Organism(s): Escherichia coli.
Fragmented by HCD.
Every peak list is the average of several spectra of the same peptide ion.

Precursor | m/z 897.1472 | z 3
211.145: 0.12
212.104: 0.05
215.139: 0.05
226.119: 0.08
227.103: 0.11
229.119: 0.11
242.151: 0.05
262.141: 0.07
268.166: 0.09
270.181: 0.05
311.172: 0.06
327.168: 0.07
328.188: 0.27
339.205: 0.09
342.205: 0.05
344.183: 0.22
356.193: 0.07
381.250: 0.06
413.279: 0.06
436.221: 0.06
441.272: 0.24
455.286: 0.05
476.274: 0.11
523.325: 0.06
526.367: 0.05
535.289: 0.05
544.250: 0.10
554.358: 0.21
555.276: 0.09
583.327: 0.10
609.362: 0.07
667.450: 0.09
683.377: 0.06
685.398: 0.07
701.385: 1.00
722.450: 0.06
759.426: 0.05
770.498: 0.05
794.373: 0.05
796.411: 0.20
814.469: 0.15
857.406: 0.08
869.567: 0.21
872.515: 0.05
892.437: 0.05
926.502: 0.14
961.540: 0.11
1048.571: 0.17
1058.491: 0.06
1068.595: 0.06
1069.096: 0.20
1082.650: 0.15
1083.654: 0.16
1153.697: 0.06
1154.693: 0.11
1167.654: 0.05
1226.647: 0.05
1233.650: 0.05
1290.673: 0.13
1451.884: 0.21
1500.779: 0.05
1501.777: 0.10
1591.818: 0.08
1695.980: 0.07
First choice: LDVILLMSVNPGFGGQSFIPQTLDK
Posterior probability: 99%
Modifications: none
Elemental formula: C123H197N29O36S
Calculated monoisotopic mass: 2688.4197 Da
Backbone bonds with an ion: 13 of 24
Taxon: Escherichia coli
Labelled peaks: y6 = 701.39; b3 = 328.19; b4 = 441.27; b5 = 554.36; y15(2+) = 796.41; y9 = 1048.57; y7 = 814.47; y12 = 1290.67; internal IP = 211.15; b2 = 229.12; y8 = 961.54; y4 = 476.27; internal PGFGGQ = 544.25; internal PQTLD = 555.28; internal IPQ = 339.21; y15 = 1591.82; internal PQ = 226.12; internal PQT = 327.17; y2 = 262.14; a4 = 413.28; y6-18 = 683.38; internal VNP = 311.17; internal NP = 212.10; a5 = 526.37; y11 = 1233.65; internal TL = 215.14